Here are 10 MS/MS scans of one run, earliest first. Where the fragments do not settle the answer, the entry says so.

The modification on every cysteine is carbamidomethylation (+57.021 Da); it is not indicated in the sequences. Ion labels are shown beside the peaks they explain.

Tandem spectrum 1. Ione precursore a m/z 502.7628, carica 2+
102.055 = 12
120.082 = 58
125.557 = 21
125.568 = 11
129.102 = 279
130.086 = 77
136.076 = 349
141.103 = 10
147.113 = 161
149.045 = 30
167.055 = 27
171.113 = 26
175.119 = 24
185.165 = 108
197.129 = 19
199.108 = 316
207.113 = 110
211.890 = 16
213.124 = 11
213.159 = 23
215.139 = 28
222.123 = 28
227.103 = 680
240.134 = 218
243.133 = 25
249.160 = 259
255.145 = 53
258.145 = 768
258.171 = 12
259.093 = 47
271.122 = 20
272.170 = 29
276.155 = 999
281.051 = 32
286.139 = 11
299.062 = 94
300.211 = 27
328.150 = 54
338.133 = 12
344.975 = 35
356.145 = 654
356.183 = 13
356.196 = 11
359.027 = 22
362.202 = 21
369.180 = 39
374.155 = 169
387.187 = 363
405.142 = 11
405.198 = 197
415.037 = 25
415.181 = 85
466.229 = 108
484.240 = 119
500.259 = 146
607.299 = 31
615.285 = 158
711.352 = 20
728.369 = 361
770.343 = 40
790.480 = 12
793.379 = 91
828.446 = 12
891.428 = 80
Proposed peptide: not identified
Observed mass: 1003.511 Da

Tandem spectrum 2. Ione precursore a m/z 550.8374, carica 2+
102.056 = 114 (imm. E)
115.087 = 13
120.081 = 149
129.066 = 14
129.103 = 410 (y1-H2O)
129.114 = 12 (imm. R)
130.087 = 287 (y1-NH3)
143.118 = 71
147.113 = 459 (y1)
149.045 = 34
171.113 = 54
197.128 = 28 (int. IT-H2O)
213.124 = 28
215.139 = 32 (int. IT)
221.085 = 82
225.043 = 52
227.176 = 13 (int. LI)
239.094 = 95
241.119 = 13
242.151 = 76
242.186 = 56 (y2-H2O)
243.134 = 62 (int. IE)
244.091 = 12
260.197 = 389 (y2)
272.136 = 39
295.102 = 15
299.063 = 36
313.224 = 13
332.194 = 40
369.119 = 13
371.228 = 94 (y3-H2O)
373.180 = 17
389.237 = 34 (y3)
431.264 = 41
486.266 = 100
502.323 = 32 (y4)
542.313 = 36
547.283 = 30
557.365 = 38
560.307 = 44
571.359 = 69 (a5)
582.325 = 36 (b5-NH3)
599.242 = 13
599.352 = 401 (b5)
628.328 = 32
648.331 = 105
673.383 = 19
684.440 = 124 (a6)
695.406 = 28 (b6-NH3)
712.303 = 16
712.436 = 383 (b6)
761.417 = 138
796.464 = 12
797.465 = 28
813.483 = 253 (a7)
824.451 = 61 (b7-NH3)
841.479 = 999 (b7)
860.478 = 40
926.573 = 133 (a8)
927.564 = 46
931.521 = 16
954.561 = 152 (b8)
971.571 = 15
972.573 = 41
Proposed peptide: DLITRIELK (confidence 50%); or DLIRTIELK (confidence 5%)
The peaks leave doubt about the order of one residue pair.
Observed mass: 1099.660 Da
Likely co-fragmented peptide: GLAVITEVSGR/2 at m/z 551.32, with b2 171.113, b3 242.151, y5 547.283, y6 648.331, y7 761.417, y9 931.521

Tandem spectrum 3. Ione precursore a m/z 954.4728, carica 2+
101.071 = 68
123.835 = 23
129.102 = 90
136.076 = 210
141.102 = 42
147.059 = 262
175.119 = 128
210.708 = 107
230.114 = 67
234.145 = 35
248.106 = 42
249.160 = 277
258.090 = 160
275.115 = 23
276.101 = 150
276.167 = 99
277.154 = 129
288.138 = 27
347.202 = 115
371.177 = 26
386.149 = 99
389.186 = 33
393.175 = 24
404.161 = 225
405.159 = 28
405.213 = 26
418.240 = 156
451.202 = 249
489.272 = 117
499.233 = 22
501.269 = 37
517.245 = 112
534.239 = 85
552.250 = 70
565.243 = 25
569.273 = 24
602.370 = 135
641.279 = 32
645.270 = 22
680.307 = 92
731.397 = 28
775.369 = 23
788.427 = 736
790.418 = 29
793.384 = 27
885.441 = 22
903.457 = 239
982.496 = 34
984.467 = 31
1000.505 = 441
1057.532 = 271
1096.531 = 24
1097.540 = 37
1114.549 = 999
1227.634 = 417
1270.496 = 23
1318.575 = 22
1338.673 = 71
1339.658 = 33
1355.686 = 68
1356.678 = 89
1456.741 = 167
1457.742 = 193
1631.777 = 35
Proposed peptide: no confident match
Observed mass: 1906.931 Da

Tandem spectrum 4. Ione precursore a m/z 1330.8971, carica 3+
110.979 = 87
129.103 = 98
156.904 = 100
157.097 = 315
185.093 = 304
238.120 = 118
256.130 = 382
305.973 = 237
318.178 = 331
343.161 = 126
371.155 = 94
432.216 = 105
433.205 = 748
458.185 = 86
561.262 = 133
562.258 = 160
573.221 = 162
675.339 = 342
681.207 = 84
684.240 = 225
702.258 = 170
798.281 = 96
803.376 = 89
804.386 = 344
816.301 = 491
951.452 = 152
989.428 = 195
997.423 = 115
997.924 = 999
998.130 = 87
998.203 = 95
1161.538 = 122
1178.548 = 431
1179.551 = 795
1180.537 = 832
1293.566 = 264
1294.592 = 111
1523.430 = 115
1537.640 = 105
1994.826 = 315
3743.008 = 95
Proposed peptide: none found
Observed mass: 3989.669 Da

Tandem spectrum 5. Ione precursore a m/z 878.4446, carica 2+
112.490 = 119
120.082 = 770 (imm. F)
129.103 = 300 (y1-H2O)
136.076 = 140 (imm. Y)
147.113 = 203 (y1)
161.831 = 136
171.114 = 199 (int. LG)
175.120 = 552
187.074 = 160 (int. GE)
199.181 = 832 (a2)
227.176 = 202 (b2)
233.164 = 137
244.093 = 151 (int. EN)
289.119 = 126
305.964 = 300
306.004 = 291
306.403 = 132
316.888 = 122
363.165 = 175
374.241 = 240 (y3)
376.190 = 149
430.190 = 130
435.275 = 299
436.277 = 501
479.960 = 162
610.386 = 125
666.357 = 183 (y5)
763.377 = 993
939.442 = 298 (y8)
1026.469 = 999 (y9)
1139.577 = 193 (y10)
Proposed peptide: ILGEGFISSGEYENIK (confidence 90%)
Modifications: none
Formula: C79H122N18O27
Calculated monoisotopic mass: 1754.8727 Da
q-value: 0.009
Organism: Clostridioides difficile
Observed mass: 1754.875 Da

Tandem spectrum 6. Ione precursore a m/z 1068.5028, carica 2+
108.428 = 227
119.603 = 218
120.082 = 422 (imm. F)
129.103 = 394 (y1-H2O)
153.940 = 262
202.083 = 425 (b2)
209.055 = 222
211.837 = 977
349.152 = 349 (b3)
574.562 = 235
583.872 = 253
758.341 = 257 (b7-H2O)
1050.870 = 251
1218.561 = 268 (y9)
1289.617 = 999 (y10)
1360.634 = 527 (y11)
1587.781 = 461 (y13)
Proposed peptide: SNFEANLAALEMYKYDEK (confidence 90%)
Modifications: none
Formula: C95H142N22O32S
Calculated monoisotopic mass: 2134.9881 Da
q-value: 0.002
Organism: Clostridioides difficile
Observed mass: 2134.991 Da

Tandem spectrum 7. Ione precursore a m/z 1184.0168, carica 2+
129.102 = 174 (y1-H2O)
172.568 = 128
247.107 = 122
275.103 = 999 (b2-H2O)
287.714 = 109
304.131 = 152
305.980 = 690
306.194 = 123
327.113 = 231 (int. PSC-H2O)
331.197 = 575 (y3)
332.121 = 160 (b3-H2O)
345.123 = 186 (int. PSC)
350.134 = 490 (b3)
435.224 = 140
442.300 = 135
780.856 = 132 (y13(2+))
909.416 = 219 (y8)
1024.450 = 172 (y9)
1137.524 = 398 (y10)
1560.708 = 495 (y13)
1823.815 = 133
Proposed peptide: EYGIPSCPYYLDSCISMPSK (confidence 90%)
Modifications: only the fixed ones
Formula: C104H155N23O34S3
Calculated monoisotopic mass: 2366.0269 Da
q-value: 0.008
Organism: Clostridioides difficile
Observed mass: 2366.019 Da

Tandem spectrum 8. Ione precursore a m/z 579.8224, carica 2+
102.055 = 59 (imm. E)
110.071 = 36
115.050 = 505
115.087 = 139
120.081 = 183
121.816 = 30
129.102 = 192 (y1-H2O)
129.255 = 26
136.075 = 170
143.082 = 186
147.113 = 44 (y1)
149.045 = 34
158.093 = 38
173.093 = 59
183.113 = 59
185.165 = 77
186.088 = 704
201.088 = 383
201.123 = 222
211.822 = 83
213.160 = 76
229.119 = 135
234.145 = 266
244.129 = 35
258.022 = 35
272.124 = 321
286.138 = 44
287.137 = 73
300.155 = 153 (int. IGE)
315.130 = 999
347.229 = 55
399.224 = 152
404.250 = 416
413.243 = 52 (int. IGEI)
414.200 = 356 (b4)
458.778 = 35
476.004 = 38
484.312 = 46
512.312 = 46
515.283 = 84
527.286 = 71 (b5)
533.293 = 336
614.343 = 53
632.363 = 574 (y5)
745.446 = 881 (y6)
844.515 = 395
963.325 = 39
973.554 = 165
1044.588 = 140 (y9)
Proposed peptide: NIGEIDEKIK (confidence 35%)
Observed mass: 1157.630 Da

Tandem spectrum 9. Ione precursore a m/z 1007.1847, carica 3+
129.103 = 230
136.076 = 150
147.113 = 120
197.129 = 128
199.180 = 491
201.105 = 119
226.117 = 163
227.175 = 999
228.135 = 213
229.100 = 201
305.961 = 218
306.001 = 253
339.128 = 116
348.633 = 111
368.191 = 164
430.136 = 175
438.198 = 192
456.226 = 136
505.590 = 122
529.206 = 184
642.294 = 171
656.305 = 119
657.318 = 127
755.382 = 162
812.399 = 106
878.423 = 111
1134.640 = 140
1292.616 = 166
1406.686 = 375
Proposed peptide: no peptide assigned
Observed mass: 3018.532 Da

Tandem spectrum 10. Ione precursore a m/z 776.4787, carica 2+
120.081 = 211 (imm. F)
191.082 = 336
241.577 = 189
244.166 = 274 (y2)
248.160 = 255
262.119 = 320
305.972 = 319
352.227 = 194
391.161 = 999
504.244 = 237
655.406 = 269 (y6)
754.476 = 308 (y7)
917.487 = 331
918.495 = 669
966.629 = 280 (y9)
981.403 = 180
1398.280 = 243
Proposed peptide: ILDPFLVVLNALPK (confidence 90%)
Modifications: none
Formula: C76H126N16O18
Calculated monoisotopic mass: 1550.9436 Da
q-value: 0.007
Organism: Clostridioides difficile
Observed mass: 1550.943 Da

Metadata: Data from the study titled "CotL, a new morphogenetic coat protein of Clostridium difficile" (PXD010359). The sample comes from Clostridioides difficile 630. Conditions of this sample: strain: 630; material: spores; extract: total spore proteins, urea 8 M. enzyme=trypsin. Spectra from Q Exactive HF, fragmentation method HCD.